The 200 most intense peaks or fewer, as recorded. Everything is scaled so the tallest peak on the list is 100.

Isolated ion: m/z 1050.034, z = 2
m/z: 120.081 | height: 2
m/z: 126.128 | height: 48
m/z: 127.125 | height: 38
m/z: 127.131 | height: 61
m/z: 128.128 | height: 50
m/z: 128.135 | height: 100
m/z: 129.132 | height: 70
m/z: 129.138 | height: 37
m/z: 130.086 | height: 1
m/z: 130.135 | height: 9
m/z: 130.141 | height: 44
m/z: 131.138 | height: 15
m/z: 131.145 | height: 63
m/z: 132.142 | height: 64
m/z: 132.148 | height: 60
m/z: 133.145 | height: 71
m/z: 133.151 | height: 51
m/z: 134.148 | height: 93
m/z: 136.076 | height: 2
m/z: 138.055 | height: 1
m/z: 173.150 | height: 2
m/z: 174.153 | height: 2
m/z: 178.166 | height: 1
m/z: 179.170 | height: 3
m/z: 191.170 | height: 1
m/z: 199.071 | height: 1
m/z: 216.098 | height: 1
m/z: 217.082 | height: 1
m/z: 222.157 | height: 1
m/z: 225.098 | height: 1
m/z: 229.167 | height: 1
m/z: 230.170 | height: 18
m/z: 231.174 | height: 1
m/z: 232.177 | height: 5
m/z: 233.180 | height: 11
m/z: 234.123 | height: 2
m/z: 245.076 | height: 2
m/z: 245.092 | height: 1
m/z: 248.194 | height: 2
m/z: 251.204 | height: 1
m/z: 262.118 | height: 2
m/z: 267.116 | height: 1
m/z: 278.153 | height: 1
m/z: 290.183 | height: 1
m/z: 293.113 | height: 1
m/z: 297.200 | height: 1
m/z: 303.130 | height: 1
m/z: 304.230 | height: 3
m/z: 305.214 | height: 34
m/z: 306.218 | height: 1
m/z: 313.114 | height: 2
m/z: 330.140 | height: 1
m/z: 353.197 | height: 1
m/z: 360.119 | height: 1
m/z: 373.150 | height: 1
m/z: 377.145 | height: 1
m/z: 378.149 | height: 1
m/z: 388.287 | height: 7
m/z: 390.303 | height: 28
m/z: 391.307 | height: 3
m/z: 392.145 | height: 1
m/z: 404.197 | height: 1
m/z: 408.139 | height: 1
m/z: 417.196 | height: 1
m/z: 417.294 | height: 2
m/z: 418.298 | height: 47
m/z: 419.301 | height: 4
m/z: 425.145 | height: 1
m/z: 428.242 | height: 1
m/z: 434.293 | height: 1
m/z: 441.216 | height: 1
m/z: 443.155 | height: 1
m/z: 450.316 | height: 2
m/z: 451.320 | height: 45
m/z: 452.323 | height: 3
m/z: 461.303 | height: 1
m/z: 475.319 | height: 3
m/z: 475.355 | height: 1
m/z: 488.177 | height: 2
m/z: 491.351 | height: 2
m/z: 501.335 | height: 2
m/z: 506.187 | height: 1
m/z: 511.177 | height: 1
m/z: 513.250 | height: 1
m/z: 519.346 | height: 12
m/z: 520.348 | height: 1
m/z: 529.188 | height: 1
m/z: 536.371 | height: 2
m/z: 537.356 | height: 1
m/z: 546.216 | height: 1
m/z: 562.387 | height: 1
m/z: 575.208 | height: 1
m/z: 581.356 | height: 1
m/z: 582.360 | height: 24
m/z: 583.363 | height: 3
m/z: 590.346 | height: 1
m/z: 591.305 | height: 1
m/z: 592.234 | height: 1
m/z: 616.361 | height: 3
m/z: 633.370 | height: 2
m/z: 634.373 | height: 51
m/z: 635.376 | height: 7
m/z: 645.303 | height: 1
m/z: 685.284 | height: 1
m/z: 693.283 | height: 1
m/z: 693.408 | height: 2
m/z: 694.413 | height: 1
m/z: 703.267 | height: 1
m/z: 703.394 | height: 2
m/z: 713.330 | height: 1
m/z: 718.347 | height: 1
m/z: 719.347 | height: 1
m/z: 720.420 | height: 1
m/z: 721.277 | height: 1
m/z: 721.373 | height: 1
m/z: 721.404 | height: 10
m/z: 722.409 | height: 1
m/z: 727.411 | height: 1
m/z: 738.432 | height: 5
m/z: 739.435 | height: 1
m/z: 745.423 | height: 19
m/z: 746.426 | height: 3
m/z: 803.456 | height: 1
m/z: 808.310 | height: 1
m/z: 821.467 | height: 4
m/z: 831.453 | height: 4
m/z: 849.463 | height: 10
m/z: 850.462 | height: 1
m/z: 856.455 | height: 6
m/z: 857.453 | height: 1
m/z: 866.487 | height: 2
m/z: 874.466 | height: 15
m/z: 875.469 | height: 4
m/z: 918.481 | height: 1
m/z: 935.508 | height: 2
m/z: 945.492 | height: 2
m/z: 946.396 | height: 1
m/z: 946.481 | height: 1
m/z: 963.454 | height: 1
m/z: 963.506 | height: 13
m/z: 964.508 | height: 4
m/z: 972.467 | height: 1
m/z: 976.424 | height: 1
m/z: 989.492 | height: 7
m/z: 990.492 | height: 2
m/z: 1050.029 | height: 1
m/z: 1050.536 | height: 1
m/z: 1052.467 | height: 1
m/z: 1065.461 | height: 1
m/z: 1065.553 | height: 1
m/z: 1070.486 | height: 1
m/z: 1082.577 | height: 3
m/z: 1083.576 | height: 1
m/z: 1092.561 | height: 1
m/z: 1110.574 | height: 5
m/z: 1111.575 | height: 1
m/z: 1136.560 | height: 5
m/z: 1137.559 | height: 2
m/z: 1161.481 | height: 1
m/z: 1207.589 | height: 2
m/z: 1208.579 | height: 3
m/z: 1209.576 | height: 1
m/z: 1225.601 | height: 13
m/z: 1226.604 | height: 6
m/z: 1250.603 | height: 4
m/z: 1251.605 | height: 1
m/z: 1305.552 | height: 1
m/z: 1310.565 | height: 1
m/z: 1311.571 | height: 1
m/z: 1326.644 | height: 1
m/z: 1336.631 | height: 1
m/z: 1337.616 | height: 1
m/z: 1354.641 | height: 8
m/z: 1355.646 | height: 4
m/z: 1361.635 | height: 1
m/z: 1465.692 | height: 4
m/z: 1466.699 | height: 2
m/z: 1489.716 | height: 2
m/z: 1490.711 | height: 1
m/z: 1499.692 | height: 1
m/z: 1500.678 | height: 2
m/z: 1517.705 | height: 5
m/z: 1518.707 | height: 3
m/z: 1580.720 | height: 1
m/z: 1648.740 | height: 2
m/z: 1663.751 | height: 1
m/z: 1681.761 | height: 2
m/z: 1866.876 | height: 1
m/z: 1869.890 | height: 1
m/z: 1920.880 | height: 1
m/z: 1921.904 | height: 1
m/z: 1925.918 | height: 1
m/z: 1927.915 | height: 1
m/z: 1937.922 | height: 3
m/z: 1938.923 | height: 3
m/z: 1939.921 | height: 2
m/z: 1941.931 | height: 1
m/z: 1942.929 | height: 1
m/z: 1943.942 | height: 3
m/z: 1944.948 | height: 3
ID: (+304.21)-LTDSQNFDEYMK(+304.21)
Match confidence: very strong
Modified residues: a TMTpro tag on the N-terminus and a TMTpro tag on K12
Molecular formula: C80[13C]14H145N17[15N]4O30S
Theoretical neutral mass: 2098.0538 Da
Intensity explained: 90%
Bond coverage: 11 of 11
Organism: Rattus norvegicus
Residues whose order the peaks leave open: none
Interpreted peaks: [(451.320, "y1 +K(+304.21)"), (582.360, "y2 +M"), (745.423, "y3 +Y"), (874.466, "y4 +E"), (989.492, "y5 +D"), (1136.560, "y6 +F"), (1250.603, "y7 +N"), (1465.692, "y9 +SQ"), (1580.720, "y10 +D"), (1681.761, "y11 +T"), (418.298, "b1 +(+304.21)-L"), (519.346, "b2 +T"), (634.373, "b3 +D"), (721.404, "b4 +S"), (849.463, "b5 +Q"), (963.506, "b6 +N"), (1110.574, "b7 +F"), (1225.601, "b8 +D"), (1354.641, "b9 +E"), (1517.705, "b10 +Y"), (1648.740, "b11 +M"), (434.293, "y1-NH3"), (727.411, "y3-H2O"), (856.455, "y4-H2O"), (972.467, "y5-NH3"), (1361.635, "y8-NH3"), (1663.751, "y11-H2O"), (501.335, "b2-H2O"), (616.361, "b3-H2O"), (703.394, "b4-H2O"), (831.453, "b5-H2O"), (945.492, "b6-H2O"), (946.481, "b6-NH3"), (1092.561, "b7-H2O"), (1207.589, "b8-H2O"), (1208.579, "b8-NH3"), (1336.631, "b9-H2O"), (1337.616, "b9-NH3"), (1499.692, "b10-H2O"), (1500.678, "b10-NH3"), (390.303, "a1"), (491.351, "a2"), (693.408, "a4"), (821.467, "a5"), (935.508, "a6"), (1082.577, "a7"), (1326.644, "a9"), (1489.716, "a10"), (1050.029, "prec^2"), (199.071, "TD-H2O internal"), (216.098, "SQ internal"), (217.082, "TD internal"), (234.123, "NF-CO internal"), (245.076, "DE internal"), (262.118, "NF internal"), (293.113, "EY internal"), (330.140, "SQN internal"), (377.145, "NFD internal"), (392.145, "FDE internal"), (408.139, "DEY internal"), (506.187, "NFDE internal"), (120.081, "immonium F"), (136.076, "immonium Y"), (305.214, "whole tag"), (126.128, "reporter ion"), (127.125, "reporter ion"), (127.131, "reporter ion"), (128.128, "reporter ion"), (128.135, "reporter ion"), (129.132, "reporter ion"), (129.138, "reporter ion"), (130.135, "reporter ion"), (130.141, "reporter ion"), (131.138, "reporter ion"), (131.145, "reporter ion"), (132.142, "reporter ion"), (132.148, "reporter ion"), (133.145, "reporter ion"), (133.151, "reporter ion"), (134.148, "reporter ion"), (306.218, "whole tag 13C"), (391.307, "a1 13C"), (419.301, "b1 13C"), (452.323, "y1 13C"), (520.348, "b2 13C"), (583.363, "y2 13C"), (635.376, "b3 13C"), (694.413, "a4 13C"), (722.409, "b4 13C"), (746.426, "y3 13C"), (850.462, "b5 13C"), (857.453, "y4-H2O 13C"), (875.469, "y4 13C"), (964.508, "b6 13C"), (990.492, "y5 13C"), (1050.536, "prec^2 13C"), (1083.576, "a7 13C"), (1111.575, "b7 13C"), (1137.559, "y6 13C"), (1209.576, "b8-NH3 13C"), (1226.604, "b8 13C"), (1251.605, "y7 13C"), (1355.646, "b9 13C"), (1466.699, "y9 13C"), (1490.711, "a10 13C"), (1518.707, "b10 13C")]

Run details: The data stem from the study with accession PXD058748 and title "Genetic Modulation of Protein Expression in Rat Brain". Organism(s): Rattus norvegicus. Sample conditions: material: whole brain. Digested with trypsin. Acquisition: HCD on Orbitrap Fusion.